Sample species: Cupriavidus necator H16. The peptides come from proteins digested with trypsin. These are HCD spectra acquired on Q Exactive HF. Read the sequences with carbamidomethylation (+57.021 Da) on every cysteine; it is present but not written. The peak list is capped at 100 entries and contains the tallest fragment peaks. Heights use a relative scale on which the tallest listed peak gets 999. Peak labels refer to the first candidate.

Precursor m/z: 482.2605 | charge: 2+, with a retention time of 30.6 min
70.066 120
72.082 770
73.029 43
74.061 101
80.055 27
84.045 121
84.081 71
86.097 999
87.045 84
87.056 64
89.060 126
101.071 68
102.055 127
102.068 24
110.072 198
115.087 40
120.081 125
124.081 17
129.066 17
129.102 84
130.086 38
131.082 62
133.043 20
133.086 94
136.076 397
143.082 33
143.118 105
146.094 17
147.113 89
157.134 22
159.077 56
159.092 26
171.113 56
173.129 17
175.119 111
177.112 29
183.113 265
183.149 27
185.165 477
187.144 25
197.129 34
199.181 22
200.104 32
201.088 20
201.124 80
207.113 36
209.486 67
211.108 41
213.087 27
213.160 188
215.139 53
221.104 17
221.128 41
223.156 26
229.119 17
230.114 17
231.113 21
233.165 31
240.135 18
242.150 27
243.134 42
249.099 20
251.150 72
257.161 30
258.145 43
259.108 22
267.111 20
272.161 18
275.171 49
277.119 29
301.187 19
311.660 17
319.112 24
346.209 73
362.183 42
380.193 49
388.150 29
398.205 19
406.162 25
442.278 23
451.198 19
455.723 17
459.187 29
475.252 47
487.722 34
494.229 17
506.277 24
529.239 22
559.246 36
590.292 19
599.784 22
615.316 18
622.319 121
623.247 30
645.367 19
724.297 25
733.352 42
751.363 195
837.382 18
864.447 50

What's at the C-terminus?
K = lysine.

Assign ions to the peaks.
Imm-V 72.082
Imm-E-18 84.045
Imm-K-17 84.081
Imm-L/I 86.097
Imm-Q 101.071
Imm-E 102.055
Imm-F 120.081
y1-18 129.102
y1-17 130.086
y1 147.113
a2 185.165
int. AQ 200.104
int. EA 201.088
b2 213.160
int. LE-28 215.139
int. LE 243.134
y2-18 257.161
y2-17 258.145
int. EF-18 259.108
y2 275.171
int. EF 277.119
y5^2 311.660
y3 346.209
int. EFE-18 388.150
int. EFE 406.162
y4 475.252
y5 622.319
y6-18 733.352
y6 751.363
y7 864.447

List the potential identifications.
1) VLEFEAQK, 0.99

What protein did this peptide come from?
3-hydroxyacyl-[acyl-carrier-protein] dehydratase FabZ (fabZ, Q0KA27), residues 27 to 34.

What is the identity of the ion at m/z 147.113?
The peak at m/z 147.113 belongs to y1, i.e. the last residue (K), charge 1+.

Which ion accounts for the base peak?
For m/z 86.097, the assignment is Imm-L/I: the immonium ion of leucine or isoleucine.